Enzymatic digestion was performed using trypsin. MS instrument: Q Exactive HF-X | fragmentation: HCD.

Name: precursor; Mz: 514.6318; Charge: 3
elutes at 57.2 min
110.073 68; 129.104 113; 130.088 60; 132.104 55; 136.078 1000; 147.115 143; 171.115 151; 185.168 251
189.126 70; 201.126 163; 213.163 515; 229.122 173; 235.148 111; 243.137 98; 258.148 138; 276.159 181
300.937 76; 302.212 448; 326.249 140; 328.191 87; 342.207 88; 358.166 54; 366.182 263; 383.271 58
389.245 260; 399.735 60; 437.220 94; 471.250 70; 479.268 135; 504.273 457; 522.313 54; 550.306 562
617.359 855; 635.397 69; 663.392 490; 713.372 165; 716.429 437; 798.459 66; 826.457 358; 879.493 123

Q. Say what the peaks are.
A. {"147.12": "y1", "276.16": "y2", "389.25": "y3", "504.27": "y4", "617.36": "y5", "716.43": "y6", "879.49": "y7", "229.12": "b2", "366.18": "b3", "479.27": "b4", "550.31": "b5", "663.39": "b6", "826.46": "b7", "129.10": "y1-18", "130.09": "y1-17", "258.15": "y2-18", "201.13": "a2", "522.31": "a5", "635.40": "a6", "798.46": "a7", "185.17": "int. VL-28", "213.16": "int. VL", "243.14": "int. LE", "328.19": "int. VLD", "342.21": "int. LDL", "358.17": "int. DLE", "437.22": "int. DHIA", "471.25": "int. LDLE", "110.07": "H immonium", "136.08": "Y immonium"}

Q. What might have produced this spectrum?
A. IDHIALYVLDLEK (99%)

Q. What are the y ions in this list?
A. y1, y2, y3, y4, y5, y6 and y7.

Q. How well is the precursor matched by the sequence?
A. With a calculated m/z of 514.6240, the error comes to +15.2 ppm.

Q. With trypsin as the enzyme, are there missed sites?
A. Missed cleavages: none.